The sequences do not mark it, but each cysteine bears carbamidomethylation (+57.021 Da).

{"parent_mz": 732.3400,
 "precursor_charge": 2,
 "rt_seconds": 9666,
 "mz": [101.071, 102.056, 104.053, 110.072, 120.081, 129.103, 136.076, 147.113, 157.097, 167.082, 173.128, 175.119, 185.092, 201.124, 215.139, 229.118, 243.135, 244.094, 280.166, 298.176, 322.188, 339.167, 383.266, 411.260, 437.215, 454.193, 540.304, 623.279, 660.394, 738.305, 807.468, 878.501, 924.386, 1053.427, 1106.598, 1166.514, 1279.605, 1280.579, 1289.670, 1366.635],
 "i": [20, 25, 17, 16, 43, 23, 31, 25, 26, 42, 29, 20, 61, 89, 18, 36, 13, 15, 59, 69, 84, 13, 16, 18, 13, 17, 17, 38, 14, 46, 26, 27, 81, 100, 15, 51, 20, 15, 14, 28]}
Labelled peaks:
y(1) 175.119
y(2) 322.188
y(3) 437.215
y(5) 623.279
y(6) 738.305
y(7) 924.386
y(8) 1053.427
y(9) 1166.514
y(10) 1279.605
y(11) 1366.635
b(2) 185.092
b(3) 298.176
b(4) 411.260
b(5) 540.304
b(2)-H2O 167.082
b(3)-H2O 280.166
a(2) 157.097
a(4) 383.266
internal-SL-CO 173.128
internal-SL 201.124
internal-LE-CO 215.139
internal-LE 243.135
immonium E 102.056
immonium F 120.081
Top candidate: PSLLEWDADDFR
Confidence in the match: 90%
Formula: C66H94N16O22 | Explained intensity: 76% | Bonds covered: 10 of 11 | Source protein: RNA-binding protein 42 (RBM42, Q9BTD8) | Organism: Homo sapiens | Measured neutral mass: 1462.665 Da

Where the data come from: Sample organism: Homo sapiens. Recorded for this sample: material: cell line. Peptides were fragmented with HCD.